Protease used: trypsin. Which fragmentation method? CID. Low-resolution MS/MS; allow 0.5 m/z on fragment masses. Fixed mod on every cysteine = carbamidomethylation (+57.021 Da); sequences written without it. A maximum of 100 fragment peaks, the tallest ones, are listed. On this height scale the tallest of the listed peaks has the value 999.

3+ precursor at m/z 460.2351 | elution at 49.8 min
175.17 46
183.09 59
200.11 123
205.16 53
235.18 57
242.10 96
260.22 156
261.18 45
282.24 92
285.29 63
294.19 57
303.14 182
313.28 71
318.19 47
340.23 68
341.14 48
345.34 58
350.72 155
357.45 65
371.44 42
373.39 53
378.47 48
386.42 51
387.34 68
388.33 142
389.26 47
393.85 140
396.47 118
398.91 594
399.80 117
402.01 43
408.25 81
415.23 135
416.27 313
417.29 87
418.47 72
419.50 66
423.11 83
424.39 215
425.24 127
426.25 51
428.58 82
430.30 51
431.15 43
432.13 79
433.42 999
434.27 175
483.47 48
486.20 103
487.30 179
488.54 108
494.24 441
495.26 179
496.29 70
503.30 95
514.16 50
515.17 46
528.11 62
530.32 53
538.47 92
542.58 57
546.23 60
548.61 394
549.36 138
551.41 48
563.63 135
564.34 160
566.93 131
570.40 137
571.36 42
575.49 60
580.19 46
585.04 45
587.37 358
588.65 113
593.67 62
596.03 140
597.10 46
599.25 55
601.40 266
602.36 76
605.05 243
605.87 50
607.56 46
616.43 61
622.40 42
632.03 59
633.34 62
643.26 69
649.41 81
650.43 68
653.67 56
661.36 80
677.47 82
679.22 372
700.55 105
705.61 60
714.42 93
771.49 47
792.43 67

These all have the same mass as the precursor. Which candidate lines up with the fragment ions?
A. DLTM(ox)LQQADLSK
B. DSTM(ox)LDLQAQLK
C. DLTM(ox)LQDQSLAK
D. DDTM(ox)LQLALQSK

DSTM(ox)LDLQAQLK, choice B. Matched ions (b and y): 3 for A, 13 for B, 5 for C and 3 for D.

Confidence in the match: 99%
Marked peaks: 260.22 [y(2)], 350.72 [y(6)^2], 388.33 [y(3)], 389.26 [y(3)+i], 408.25 [y(7)^2], 538.47 [y(9)^2], 564.34 [b(5)], 587.37 [y(5)], 679.22 [b(6)], 700.55 [y(6)], 792.43 [b(7)]